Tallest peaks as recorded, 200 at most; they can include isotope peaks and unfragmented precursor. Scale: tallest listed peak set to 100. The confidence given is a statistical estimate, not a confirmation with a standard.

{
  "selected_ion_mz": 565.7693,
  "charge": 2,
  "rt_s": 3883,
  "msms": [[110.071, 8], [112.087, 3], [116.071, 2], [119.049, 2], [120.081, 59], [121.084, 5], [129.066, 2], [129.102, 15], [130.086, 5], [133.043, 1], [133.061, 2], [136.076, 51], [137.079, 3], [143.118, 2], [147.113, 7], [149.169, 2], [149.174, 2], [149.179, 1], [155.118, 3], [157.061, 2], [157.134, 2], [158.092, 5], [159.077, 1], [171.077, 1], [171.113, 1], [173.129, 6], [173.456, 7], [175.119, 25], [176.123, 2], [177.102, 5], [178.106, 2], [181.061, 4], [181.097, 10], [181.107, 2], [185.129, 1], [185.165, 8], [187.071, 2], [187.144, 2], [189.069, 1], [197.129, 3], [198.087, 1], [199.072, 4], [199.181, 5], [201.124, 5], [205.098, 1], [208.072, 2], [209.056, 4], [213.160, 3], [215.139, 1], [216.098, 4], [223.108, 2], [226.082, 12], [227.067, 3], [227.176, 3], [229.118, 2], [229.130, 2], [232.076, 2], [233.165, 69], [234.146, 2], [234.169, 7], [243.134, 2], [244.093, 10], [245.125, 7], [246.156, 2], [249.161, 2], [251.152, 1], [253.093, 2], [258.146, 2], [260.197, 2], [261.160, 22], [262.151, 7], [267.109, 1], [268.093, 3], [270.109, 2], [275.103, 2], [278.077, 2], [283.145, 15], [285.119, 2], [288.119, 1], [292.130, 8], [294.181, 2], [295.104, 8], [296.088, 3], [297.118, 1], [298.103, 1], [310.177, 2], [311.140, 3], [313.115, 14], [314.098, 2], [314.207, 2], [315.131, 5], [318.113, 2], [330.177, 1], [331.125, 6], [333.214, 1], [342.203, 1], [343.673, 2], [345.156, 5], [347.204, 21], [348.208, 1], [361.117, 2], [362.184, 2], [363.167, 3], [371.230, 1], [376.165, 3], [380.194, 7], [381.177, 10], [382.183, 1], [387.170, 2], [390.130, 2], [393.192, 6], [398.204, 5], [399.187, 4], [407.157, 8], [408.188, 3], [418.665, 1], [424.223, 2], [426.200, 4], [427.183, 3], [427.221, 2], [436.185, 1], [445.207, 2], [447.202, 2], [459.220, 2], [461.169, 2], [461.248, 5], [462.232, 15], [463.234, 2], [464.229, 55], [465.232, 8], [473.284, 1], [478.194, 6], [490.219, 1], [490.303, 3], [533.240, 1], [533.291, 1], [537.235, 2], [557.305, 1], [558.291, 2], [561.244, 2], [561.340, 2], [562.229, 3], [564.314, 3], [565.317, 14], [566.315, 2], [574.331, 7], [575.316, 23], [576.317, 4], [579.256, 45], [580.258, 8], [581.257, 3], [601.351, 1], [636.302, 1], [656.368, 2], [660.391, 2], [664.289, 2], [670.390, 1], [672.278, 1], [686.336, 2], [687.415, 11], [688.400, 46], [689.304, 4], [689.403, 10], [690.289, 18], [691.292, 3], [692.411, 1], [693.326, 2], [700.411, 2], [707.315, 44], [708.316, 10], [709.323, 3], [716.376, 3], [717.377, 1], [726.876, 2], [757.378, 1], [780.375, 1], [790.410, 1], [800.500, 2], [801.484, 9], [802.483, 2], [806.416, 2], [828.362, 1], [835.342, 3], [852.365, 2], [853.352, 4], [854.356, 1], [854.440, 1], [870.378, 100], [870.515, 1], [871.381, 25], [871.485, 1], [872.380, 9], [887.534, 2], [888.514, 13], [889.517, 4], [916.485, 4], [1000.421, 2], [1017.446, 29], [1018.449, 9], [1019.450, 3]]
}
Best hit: IFYQDAMSR (99%)
Modifications: none; Chemical formula: C50H75N13O15S; Precursor error: +1.3 ppm; Backbone bonds with an ion: 8 of 8; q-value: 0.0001; Organism: Fusobacterium nucleatum; Precursor neutral mass: 1129.524 Da; Order not shown by the fragments: none
Peak identities: 175.119 = y1, 262.151 = y2, 393.192 = y3, 464.229 = y4, 579.256 = y5, 707.315 = y6, 870.378 = y7, 1017.446 = y8, 261.160 = b2, 424.223 = b3, 158.092 = y1-NH3, 245.125 = y2-NH3, 376.165 = y3-NH3, 447.202 = y4-NH3, 561.244 = y5-H2O, 562.229 = y5-NH3, 689.304 = y6-H2O, 690.289 = y6-NH3, 345.156 = y6-H2O(2+), 853.352 = y7-NH3, 427.183 = y7-NH3(2+), 1000.421 = y8-NH3, 852.365 = b7-NH3, 233.165 = a2, 159.077 = internal DA-CO, 187.071 = internal DA, 216.098 = internal QD-CO, 244.093 = internal QD, 283.145 = internal FY-CO, 292.130 = internal YQ, 311.140 = internal FY, 315.131 = internal QDA, 318.113 = internal DAM, 407.157 = internal YQD, 478.194 = internal YQDA, 112.087 = R-NH3 immonium, 120.081 = F immonium, 136.076 = Y immonium, 121.084 = F immonium M+1, 137.079 = Y immonium M+1, 176.123 = y1 M+1, 234.169 = a2 M+1, 465.232 = y4 M+1, 580.258 = y5 M+1, 581.257 = y5 M+2, 691.292 = y6-NH3 M+1, 708.316 = y6 M+1, 709.323 = y6 M+2, 854.356 = y7-NH3 M+1, 871.381 = y7 M+1, 872.380 = y7 M+2, 1018.449 = y8 M+1, 1019.450 = y8 M+2

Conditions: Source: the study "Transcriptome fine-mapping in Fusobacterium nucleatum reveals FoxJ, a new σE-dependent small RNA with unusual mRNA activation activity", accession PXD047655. Sample: Fusobacterium nucleatum subsp. nucleatum ATCC 23726. Conditions of this sample: strain: ATCC 23726; material: cells; genome: NZ_CP028109.1. Digestion was done with trypsin. Instrument: Orbitrap Fusion, HCD.